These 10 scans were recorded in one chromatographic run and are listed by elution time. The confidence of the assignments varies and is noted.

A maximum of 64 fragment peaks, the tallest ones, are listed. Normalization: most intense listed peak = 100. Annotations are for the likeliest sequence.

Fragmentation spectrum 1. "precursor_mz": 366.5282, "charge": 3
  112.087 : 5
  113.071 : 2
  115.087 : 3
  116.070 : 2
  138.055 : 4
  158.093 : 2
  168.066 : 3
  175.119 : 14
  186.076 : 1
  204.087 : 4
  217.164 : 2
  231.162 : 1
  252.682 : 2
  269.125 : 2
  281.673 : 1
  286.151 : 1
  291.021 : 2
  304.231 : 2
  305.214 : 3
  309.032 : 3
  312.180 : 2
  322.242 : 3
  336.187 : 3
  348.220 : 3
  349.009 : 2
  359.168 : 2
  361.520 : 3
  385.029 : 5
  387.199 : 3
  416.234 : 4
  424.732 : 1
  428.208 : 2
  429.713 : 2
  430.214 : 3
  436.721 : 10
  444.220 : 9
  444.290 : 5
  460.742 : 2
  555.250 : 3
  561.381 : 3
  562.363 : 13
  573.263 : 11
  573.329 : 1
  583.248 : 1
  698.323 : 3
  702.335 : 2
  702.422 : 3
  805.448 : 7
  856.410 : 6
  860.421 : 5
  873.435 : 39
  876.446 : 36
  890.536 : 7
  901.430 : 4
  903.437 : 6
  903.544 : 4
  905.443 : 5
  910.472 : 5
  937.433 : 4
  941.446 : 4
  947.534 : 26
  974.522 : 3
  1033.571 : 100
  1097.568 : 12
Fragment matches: no assignments
Possible identities: unknown

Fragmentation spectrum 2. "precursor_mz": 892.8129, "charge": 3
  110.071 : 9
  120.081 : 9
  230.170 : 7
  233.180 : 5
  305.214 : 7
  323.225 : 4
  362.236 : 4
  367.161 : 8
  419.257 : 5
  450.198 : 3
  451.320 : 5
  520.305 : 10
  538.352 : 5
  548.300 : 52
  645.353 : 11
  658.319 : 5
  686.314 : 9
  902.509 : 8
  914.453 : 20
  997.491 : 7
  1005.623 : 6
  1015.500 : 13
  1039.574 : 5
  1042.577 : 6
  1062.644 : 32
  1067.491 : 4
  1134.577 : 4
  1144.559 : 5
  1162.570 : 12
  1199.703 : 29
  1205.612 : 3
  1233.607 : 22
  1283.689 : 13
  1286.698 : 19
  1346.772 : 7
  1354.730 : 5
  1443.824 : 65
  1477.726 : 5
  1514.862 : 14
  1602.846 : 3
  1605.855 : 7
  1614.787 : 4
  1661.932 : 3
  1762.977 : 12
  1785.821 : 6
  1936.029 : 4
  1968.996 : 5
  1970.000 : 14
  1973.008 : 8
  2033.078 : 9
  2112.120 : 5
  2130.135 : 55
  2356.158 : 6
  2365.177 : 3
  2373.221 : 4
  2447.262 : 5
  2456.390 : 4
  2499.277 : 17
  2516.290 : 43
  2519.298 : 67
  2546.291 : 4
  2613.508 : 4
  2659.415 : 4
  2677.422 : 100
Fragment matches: no assignments
Possible identities: not identified

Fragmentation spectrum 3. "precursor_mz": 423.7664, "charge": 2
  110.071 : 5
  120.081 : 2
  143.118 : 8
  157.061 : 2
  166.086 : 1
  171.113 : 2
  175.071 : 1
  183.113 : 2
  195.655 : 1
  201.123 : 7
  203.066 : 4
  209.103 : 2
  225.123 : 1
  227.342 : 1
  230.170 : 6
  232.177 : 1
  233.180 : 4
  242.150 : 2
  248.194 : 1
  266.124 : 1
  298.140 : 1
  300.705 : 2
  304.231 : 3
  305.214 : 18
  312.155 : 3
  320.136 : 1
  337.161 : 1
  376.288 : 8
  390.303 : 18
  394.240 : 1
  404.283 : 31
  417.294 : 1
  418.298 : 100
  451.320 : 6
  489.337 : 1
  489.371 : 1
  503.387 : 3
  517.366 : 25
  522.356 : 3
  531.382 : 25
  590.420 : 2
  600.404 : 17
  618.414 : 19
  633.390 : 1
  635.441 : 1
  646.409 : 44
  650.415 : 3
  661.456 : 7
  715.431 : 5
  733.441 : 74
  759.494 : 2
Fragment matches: no assignments
Possible identities: no confident match

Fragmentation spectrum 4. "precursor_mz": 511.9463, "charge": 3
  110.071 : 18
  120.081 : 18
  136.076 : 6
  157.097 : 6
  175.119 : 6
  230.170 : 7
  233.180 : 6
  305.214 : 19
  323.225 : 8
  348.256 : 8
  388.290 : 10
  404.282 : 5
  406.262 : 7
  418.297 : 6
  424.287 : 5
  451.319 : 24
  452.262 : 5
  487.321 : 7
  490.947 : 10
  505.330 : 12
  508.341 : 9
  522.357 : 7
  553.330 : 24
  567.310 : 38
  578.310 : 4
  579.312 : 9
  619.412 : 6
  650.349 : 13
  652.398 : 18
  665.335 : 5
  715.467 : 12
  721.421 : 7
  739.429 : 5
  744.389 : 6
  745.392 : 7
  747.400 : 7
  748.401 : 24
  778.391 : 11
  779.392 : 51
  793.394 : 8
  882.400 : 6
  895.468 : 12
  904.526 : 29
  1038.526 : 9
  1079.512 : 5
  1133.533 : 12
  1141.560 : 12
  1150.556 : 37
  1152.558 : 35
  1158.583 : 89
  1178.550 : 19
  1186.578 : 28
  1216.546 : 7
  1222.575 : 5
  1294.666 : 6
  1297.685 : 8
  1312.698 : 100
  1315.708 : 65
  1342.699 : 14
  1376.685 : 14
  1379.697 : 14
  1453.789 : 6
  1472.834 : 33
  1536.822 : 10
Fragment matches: no assignments
Possible identities: no peptide assigned

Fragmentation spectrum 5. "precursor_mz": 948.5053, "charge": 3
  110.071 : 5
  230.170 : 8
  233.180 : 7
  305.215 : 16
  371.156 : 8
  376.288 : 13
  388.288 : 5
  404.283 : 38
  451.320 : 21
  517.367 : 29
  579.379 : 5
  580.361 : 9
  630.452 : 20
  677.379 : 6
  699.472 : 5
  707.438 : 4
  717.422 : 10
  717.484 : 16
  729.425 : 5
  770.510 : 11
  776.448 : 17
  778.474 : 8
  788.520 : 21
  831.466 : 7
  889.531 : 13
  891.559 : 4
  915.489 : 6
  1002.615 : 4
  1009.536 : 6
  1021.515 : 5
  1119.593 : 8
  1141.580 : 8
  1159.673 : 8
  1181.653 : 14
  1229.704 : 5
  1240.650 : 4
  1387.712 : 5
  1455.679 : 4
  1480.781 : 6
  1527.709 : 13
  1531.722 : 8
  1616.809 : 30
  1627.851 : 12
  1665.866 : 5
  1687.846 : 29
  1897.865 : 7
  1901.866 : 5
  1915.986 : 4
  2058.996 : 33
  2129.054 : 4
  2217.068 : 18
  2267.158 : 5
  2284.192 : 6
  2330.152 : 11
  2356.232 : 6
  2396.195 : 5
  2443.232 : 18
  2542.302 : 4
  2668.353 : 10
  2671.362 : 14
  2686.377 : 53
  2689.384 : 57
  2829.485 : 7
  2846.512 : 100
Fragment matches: no assignments
Possible identities: not identified

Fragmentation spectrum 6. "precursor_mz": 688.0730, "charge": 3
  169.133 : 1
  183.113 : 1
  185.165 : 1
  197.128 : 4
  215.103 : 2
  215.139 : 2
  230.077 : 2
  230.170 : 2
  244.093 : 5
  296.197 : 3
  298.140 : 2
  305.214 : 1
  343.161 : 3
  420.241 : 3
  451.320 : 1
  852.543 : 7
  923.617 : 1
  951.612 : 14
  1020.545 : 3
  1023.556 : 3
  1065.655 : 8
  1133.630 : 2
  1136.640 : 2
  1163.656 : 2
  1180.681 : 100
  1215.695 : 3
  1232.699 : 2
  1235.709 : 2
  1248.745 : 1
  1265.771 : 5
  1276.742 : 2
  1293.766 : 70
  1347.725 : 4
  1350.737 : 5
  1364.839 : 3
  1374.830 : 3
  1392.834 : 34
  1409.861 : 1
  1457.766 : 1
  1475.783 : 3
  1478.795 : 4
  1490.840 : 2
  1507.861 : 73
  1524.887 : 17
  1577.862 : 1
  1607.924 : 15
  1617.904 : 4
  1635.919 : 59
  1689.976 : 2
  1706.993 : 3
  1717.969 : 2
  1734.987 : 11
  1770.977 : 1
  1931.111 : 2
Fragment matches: no assignments
Possible identities: no peptide assigned

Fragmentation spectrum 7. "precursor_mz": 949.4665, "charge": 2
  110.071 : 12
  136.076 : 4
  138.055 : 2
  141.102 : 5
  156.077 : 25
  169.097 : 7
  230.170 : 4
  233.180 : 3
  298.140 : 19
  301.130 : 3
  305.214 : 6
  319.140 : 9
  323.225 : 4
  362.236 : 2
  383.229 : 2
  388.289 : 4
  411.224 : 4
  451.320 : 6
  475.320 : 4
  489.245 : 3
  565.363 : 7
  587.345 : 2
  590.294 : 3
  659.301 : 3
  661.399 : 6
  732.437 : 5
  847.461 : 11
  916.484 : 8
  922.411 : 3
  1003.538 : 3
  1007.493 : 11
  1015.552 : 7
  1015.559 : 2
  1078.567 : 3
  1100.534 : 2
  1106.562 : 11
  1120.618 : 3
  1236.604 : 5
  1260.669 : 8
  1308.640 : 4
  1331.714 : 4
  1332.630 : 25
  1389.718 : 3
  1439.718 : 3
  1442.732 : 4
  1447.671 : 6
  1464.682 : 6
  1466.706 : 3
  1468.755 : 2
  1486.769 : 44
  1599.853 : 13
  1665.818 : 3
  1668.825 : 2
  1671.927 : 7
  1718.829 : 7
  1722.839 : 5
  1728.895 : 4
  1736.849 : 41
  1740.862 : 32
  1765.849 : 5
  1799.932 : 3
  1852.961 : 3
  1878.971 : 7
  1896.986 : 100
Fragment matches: no assignments
Possible identities: none found

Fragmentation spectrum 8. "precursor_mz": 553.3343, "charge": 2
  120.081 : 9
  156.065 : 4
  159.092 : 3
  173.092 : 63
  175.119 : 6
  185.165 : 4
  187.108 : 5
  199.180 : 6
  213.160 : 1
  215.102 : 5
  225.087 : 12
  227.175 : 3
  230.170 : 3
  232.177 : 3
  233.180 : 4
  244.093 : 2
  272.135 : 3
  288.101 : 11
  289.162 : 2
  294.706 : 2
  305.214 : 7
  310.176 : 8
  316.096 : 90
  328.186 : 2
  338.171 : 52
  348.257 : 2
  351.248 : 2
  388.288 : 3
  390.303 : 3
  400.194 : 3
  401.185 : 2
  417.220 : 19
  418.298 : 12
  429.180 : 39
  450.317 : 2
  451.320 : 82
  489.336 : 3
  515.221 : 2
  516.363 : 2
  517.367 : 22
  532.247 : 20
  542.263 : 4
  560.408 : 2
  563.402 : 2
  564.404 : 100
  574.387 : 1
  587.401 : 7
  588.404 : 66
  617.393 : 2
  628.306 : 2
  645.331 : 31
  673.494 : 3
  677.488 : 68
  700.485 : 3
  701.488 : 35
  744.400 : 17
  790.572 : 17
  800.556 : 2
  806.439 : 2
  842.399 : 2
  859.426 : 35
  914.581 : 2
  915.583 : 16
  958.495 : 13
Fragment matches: no assignments
Possible identities: no peptide assigned

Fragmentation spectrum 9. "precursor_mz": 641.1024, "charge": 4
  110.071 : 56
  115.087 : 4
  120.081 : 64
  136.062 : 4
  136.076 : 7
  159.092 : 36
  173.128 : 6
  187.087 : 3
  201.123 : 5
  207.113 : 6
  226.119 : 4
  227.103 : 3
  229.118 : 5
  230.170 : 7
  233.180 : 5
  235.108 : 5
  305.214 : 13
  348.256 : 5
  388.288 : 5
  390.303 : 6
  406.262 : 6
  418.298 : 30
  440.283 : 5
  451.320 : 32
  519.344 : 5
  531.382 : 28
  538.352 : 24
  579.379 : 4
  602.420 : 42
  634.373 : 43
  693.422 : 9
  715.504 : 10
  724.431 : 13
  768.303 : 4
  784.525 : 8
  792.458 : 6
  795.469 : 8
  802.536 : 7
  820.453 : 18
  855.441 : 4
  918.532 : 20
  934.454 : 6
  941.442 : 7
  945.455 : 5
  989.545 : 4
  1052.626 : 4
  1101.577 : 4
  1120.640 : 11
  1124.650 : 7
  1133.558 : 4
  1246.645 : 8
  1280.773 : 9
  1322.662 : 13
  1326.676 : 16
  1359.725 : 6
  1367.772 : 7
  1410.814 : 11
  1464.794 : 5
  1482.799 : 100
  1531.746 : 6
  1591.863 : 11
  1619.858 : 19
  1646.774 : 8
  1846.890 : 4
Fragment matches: no assignments
Possible identities: unknown

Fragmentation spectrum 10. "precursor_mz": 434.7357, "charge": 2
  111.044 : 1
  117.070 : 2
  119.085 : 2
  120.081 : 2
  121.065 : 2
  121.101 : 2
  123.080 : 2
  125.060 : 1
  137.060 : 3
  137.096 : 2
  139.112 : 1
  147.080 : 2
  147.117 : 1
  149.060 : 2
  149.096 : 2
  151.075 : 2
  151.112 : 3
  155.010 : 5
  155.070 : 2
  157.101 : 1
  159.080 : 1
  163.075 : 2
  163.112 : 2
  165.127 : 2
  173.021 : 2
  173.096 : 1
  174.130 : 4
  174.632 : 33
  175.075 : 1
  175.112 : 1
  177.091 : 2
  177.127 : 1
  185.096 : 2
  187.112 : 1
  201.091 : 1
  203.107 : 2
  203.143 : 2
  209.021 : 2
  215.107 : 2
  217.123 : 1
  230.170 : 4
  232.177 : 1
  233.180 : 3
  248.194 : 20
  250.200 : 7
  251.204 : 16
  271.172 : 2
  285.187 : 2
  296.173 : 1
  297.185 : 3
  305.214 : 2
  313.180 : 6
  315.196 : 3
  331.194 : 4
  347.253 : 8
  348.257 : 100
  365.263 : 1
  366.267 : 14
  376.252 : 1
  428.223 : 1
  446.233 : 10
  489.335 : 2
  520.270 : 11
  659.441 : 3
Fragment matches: no assignments
Possible identities: no confident match

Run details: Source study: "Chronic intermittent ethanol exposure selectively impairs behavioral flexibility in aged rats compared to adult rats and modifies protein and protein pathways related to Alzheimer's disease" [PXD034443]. The sample comes from Rattus norvegicus. Proteolysis: trypsin. The mass spectrometer was Q Exactive HF.